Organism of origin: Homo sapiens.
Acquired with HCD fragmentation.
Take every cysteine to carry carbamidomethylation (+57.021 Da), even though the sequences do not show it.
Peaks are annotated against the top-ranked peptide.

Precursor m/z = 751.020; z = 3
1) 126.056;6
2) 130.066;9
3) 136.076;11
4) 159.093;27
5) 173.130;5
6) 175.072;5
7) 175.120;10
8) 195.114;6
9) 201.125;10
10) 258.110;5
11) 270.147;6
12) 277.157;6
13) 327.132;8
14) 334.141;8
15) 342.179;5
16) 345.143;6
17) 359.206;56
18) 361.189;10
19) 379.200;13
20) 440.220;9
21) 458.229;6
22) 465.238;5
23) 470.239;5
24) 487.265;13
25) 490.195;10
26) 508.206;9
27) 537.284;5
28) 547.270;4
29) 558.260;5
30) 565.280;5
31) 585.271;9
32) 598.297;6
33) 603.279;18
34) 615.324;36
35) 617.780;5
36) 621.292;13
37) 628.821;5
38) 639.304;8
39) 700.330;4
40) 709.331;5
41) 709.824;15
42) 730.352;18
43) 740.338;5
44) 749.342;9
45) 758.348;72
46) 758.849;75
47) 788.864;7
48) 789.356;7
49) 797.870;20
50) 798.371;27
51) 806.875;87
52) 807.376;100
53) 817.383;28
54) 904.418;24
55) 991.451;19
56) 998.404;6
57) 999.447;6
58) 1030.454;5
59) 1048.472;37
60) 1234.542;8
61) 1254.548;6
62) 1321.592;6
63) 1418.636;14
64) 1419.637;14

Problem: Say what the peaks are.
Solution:
175.120 y1 +R
359.206 y3 +PS
487.265 y4 +Q
615.324 y5 +Q
730.352 y6 +D
817.383 y7 +S
904.418 y8 +S
991.451 y9 +S
1048.472 y10 +G
1234.542 y11 +W
617.780 y11++
1321.592 y12 +S
1418.636 y13 +P
709.824 y13++
758.348 y14++ +P
806.875 y15++ +P
201.125 b2 +LS
639.304 b6
342.179 y3-NH3
470.239 y4-NH3
598.297 y5-NH3
1030.454 y10-H2O
749.342 y14-H2O++
797.870 y15-H2O++
270.147 b3-H2O
458.229 b5-H2O
621.292 b6-H2O
173.130 a2
175.072 internal SS
195.114 internal PP
379.200 internal PPPS
565.280 internal PPPSW
136.076 imm Y
159.093 imm W
758.849 y14++ iso1
798.371 y15-H2O++ iso1
807.376 y15++ iso1
1419.637 y13 iso1

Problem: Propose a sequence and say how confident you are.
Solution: LSSSTYPPPSWGSSSDQQPSR
Probability: 99%

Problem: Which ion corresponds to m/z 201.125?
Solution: m/z 201.125, ion b2, the first 2 residues (LS), charge 1+.